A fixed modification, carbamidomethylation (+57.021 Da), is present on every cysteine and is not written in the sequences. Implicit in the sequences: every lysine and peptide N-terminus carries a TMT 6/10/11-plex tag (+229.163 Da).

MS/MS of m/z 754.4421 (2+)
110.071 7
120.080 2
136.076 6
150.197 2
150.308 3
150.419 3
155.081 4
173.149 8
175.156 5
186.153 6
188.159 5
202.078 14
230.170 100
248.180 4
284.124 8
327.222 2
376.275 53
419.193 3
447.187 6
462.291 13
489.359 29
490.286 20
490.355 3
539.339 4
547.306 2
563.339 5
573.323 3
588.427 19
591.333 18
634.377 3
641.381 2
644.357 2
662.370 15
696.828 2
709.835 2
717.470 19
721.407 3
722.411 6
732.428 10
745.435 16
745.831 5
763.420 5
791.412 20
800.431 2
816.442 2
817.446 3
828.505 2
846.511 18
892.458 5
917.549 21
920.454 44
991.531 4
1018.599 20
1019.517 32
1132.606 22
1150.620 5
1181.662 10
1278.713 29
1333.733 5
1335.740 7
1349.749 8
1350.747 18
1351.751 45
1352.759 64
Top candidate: PYTAEEVLK
Estimated probability: 0.99
Alternatives: none
PTMs: only the fixed ones
Intensity explained: 63%
Protein: Isocitrate lyase (aceA, A0AAD0YW97)
Neutral mass: 1506.870 Da
Order not fixed by the main ion series: none
Peak identities:
136.076,Y immonium
230.170,cleaved tag
327.222,b1
376.275,y1
462.291,a2
489.359,y2
490.286,b2
563.339,a3
573.323,b3-H2O
588.427,y3
591.333,b3
634.377,a4
644.357,b4-H2O
662.370,b4
717.470,y4
745.435,prec-H2O++
763.420,a5
791.412,b5
828.505,y5-H2O
846.511,y5
892.458,a6
917.549,y6
920.454,b6
991.531,a7
1018.599,y7
1019.517,b7
1132.606,b8
1181.662,y8

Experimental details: The biological material was derived from Chryseobacterium sp. P567. Experimental condition: strain: WX1; material: cells; time: 24 h; medium: doxycycline degradation medium. Digest: trypsin. Instrument = Orbitrap Exploris 480; fragmentation = HCD.